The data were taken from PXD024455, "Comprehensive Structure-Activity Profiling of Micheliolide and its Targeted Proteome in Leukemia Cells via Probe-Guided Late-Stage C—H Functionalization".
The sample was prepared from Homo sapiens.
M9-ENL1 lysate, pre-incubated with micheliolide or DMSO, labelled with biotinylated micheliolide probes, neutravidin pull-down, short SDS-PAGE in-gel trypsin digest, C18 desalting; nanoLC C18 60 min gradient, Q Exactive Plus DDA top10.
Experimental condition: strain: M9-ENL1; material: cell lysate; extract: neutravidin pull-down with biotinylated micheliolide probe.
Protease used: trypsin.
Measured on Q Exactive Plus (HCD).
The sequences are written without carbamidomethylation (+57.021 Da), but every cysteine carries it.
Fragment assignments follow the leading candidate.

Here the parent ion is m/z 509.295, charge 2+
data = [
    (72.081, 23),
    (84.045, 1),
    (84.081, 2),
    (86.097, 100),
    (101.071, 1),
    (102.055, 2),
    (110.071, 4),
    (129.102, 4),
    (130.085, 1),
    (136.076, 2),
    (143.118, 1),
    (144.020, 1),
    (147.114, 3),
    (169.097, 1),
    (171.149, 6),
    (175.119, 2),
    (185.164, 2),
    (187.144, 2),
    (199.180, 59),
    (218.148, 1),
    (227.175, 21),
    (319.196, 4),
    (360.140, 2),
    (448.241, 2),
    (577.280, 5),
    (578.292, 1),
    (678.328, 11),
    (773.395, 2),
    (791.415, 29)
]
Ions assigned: E-H2O immonium (84.045), K-NH3 immonium (84.081), L/I immonium (86.097), E immonium (102.055), y(1)-H2O (129.102), y(1)-NH3 (130.085), y(1) (147.114), a(2) (199.180), y(2) (218.148), b(2) (227.175), y(3) (319.196), TEE internal (360.140), y(4) (448.241), y(5) (577.280), y(6) (678.328), y(7)-H2O (773.395), y(7) (791.415)
Match: LIITEETAK (0.99)
Modifications: none | Elemental formula: C45H80N10O16 | Calculated monoisotopic mass: 1016.5754 Da | Bond coverage: 7 of 8 | Protein: Phenylalanine--tRNA ligase beta subunit (FARSB, Q9NSD9) | Neutral mass: 1016.575 Da